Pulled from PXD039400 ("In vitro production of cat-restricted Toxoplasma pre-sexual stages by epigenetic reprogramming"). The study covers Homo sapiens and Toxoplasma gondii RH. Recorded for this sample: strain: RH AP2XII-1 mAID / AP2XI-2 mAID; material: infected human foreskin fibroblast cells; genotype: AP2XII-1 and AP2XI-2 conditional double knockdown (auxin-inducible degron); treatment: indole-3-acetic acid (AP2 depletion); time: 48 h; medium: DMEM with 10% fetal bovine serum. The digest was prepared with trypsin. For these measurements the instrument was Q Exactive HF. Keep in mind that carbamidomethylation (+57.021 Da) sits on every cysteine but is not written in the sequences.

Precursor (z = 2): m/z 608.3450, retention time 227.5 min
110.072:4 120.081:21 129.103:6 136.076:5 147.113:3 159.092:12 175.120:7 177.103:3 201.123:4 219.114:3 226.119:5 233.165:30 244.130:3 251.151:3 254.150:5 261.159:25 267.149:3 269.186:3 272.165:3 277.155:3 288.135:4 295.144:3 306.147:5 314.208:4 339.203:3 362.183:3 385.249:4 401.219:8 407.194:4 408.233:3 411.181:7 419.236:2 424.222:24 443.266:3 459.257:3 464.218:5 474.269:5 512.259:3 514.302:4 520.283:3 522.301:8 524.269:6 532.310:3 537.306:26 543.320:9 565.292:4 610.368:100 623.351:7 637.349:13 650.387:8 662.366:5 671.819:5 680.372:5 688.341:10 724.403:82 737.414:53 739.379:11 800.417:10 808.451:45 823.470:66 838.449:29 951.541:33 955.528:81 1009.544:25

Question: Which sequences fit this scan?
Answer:
1. LFFASILYNK - 0.99

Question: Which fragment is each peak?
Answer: Imm-F at 120.081, y1-H2O+ at 129.103, Imm-Y at 136.076, y1+ at 147.113, a2+ at 233.165, y2-NH3+ at 244.130, b2+ at 261.159, internal-FAS-H2O at 288.135, internal-FAS at 306.147, internal-SIL at 314.208, y3-NH3+ at 407.194, b3+ at 408.233, y3+ at 424.222, y4-NH3+ at 520.283, y4+ at 537.306, y5+ at 650.387, y6+ at 737.414, y7+ at 808.451, b8+ at 955.528